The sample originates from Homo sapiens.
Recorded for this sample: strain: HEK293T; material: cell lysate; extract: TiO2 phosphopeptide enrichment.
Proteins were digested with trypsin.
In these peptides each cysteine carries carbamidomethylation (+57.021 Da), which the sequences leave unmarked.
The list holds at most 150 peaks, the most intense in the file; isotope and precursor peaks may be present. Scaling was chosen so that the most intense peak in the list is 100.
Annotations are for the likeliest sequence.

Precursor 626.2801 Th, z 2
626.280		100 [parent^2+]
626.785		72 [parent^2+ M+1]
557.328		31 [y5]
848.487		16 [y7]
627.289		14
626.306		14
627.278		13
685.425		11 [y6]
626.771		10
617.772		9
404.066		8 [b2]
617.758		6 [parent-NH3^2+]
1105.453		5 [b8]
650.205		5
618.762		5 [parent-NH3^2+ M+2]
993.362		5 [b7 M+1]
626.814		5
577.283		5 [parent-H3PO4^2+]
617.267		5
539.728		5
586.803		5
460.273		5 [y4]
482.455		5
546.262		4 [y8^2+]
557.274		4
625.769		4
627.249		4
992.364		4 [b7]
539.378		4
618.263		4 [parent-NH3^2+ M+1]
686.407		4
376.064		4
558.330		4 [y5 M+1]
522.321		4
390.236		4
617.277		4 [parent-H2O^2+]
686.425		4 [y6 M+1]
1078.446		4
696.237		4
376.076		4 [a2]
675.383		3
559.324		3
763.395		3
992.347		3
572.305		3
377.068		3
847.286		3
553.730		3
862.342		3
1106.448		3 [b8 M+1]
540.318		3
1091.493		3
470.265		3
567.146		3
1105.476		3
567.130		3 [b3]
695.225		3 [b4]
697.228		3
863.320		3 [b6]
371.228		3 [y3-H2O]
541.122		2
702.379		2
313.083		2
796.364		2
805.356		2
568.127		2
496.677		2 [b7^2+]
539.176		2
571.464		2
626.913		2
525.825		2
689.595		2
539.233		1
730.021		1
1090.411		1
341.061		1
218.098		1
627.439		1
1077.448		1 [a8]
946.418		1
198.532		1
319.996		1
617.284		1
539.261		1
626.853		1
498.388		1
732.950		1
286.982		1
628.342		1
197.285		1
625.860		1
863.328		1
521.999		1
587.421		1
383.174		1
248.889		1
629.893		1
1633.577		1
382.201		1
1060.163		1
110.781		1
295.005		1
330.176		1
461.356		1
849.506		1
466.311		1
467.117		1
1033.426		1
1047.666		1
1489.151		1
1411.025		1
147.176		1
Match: CY[Phospho]YKPAEIK (near certain)
PTMs: phosphorylation on Y2
Calculated monoisotopic mass: 1250.5407 Da
Precursor error: +4.0 ppm
Intensity explained: 58%
Bond coverage: 8 of 8
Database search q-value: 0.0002
Protein match: Phosphorylase b kinase regulatory subunit beta (PHKB, Q93100)
Protein positions: 348-356
Measured neutral mass: 1250.546 Da
Stretches of unproven order: none